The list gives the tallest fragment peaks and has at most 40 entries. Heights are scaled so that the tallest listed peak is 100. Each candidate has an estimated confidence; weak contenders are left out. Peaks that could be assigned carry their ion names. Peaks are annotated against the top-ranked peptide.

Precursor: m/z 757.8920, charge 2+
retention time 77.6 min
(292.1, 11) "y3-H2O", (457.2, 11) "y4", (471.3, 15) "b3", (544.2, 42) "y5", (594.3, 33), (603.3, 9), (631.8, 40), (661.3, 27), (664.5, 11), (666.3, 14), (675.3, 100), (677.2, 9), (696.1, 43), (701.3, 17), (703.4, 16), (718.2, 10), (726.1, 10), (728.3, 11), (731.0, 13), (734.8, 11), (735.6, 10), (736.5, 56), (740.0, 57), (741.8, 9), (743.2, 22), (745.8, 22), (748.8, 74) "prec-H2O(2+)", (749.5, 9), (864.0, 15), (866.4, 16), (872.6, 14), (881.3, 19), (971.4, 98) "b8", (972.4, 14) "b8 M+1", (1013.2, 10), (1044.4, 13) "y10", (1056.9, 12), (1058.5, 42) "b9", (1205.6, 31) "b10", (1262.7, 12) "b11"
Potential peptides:
#1 (+229.16)-GLAQGTDVSFGSF (0.99)
PTMs: a TMT 6/10/11-plex tag on the N-terminus
Calculated mass: 1513.7616 Da
Mass error: +5.2 ppm
Explained intensity: 36%
Bond coverage: 5 of 12
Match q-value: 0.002
Protein's organism: Escherichia coli
Measured neutral mass: 1513.769 Da
Cleavage: one end was not made by the enzyme
Order not shown by the fragments: G1-A3, Q4-V8, S12-F13

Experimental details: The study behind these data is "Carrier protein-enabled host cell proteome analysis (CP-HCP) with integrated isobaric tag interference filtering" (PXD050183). Sample from Escherichia coli. Sample conditions: strain: DH5-alpha; material: cell lysate digest; medium: LB broth. Protein cleavage by trypsin. The measurements used Orbitrap Fusion as the mass spectrometer and CID for fragmentation. Fragment masses are of low resolution, good to about 0.5 m/z.